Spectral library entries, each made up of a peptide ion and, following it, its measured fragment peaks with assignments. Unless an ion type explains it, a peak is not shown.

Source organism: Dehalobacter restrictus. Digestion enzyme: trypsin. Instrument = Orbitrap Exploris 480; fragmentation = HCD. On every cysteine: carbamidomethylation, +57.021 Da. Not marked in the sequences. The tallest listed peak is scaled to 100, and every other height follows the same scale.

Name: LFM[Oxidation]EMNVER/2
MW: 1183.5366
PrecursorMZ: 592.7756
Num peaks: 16
120.081 100 immonium F
175.119 36 y1
233.165 70 a2
261.160 24 b2
304.162 8 y2
403.228 6 y3
430.700 10 y7-CH4SO++
462.700 6 y7++
517.273 21 y4
648.313 27 y5
759.347 6 y6-H2O
777.356 53 y6
860.392 77 y7-CH4SO
924.391 47 y7
1007.460 18 y8-CH4SO
1071.457 10 y8
Confidence: 98%